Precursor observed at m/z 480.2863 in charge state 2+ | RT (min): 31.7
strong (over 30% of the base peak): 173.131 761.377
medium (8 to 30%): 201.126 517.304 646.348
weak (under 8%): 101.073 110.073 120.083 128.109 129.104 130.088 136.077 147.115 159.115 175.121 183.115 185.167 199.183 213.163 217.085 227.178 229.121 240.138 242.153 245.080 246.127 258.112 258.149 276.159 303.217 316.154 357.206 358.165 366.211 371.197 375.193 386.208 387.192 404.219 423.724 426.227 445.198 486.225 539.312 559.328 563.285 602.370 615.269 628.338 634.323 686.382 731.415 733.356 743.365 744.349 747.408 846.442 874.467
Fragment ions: 147.115 (y1+ +K), 563.285 (y7+), 634.323 (y8+ +A), 747.408 (y9+ +I), 213.163 (b2+ +VL), 129.104 (y1-H2O+), 130.088 (y1-NH3+), 185.167 (a2+)
Ranked matches:
* VLIAGASGSGK | 90%
Molecular formula: C41H74N12O14; Monoisotopic mass: 958.5447 Da; Mass error: +13.8 ppm; Matched intensity: 8%; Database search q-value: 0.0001; Order not shown by the fragments: V1-L2, G5-G10
Likely co-fragmented peptide: SLDEIQEK [z=2] - 201.126 (b2+), 276.159 (y2+), 316.154 (b3+), 404.219 (y3+), 445.198 (b4+), 517.304 (y4+), 646.348 (y5+), 761.377 (y6+), 874.467 (y7+)

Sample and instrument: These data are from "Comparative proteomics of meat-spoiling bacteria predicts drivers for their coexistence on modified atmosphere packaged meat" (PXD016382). Sample details: material: bacterial cells; medium: meat simulation medium; time: exponential growth phase. Protease for the digest: trypsin. Note that the data were acquired on Q Exactive HF-X with HCD fragmentation.